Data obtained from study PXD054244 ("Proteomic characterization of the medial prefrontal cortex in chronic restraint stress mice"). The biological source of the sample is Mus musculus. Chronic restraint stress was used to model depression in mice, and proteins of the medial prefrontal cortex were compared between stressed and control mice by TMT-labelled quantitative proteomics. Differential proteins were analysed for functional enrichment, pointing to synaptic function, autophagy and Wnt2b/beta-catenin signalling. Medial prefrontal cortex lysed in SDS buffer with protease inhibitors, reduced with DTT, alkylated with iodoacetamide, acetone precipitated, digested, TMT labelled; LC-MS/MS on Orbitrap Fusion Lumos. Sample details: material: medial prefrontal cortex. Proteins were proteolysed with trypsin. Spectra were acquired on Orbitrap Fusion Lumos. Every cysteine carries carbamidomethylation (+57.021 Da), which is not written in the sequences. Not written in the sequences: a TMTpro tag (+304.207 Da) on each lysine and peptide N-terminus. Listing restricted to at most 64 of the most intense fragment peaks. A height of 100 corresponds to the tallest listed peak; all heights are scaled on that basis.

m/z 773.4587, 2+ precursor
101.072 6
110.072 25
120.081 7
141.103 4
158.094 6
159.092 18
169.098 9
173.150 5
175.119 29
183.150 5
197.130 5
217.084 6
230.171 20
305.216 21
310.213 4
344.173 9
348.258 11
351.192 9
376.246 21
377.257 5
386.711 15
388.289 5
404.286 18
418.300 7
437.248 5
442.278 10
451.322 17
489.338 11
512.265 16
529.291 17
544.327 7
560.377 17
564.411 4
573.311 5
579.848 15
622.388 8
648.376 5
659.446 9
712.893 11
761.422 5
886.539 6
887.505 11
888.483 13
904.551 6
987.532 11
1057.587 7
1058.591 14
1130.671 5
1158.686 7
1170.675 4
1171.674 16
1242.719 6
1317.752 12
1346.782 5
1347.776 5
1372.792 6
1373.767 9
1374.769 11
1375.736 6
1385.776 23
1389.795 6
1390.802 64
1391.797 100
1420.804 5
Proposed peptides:
  ALAVGTSIPAWR (confidence 0.99)
PTMs: only the fixed ones
Calculated mass: 1544.9000 Da
Precursor mass error: +1.9 ppm
Share of listed intensity explained: 24%
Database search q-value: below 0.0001
Source protein: Protein FAM171A2 (Fam171a2, A2A699)
Order not shown by the fragments: G5-S7, P9-W11
Explained peaks: 175.119 (y(1) +R) | 529.291 (y(4) +PAW) | 1057.587 (y(10)) | 1170.675 (y(11) +L) | 489.338 (b(2) +AL) | 560.377 (b(3) +A) | 659.446 (b(4) +V) | 904.551 (b(7) +GTS) | 158.094 (y(1)-NH3) | 344.173 (y(2)-NH3) | 512.265 (y(4)-NH3) | 886.539 (b(7)-H2O) | 348.258 (a(1)) | 159.092 (W immonium) | 305.216 (cleaved tag)